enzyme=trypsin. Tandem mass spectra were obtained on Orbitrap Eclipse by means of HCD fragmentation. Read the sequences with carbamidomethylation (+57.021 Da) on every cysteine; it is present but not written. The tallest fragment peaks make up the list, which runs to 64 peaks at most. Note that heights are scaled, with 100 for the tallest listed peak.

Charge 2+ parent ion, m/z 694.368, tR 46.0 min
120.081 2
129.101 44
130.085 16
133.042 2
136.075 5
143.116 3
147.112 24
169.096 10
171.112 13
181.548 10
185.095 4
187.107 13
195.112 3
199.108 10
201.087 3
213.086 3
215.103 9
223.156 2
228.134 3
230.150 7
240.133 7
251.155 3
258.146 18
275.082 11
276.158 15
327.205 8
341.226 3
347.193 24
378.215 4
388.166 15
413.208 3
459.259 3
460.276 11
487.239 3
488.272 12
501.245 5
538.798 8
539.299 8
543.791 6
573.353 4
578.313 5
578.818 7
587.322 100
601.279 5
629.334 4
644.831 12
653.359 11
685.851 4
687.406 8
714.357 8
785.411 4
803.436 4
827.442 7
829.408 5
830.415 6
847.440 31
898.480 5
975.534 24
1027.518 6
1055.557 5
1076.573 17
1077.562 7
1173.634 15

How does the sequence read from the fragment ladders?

The precursor appears at m/z 694.368 with charge 2+; its neutral mass is 1386.721 Da.

y series, C-terminal residue first, counted from water plus a proton (19.018):
y1 147.112: +128.094 = K
y2 276.158: +129.046 = E
y3 347.193: +71.035 = A
y4 460.276: +113.083 = L/I
y5 573.353: +113.077 = L/I
y6 687.406: +114.053 = N
y7 847.440: +160.034 = C(+57.02)
y8 975.534: +128.094 = K
y9 1076.573: +101.039 = T
y10 1173.634: +97.061 = P
Mass difference, last y ion to MH+: 214.09 = a gap consistent with D + V

b series, N-terminal end first, starting from the mass of a proton (1.007):
b2 215.103: +214.096 = a gap consistent with D + V
b4 413.208: +198.105 = a gap consistent with P + T

What the steps support is [214.096 Da]PTKCNLLAEK; they leave the rest open. Any L could be I.

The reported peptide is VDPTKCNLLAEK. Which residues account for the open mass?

VD accounts for the 214.096 gap (calc. 214.095).
Total: 1386.718 Da calculated, 1386.721 Da from the precursor.

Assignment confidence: 99%
Fragment matches:
m/z 129.101: y1-H2O
m/z 130.085: y1-NH3
m/z 147.112: y1
m/z 171.112: internal PT-CO
m/z 185.095: internal DP-CO
m/z 187.107: a2
m/z 199.108: internal PT
m/z 201.087: internal AE
m/z 213.086: internal DP
m/z 215.103: b2
m/z 228.134: internal NL
m/z 230.150: internal TK
m/z 258.146: y2-H2O
m/z 275.082: internal CN
m/z 276.158: y2
m/z 327.205: internal PTK
m/z 347.193: y3
m/z 388.166: internal CNL
m/z 413.208: b4
m/z 460.276: y4
m/z 487.239: internal PTKC
m/z 488.272: y8++
m/z 538.798: y9++
m/z 539.299: y9++ 13C
m/z 573.353: y5
m/z 578.313: y10-H2O++
m/z 578.818: y10-H2O++ 13C
m/z 587.322: y10++
m/z 601.279: internal PTKCN
m/z 644.831: y11++
m/z 685.851: parent-NH3++
m/z 687.406: y6
m/z 829.408: y7-H2O
m/z 830.415: y7-NH3
m/z 847.440: y7
m/z 975.534: y8
m/z 1076.573: y9
m/z 1173.634: y10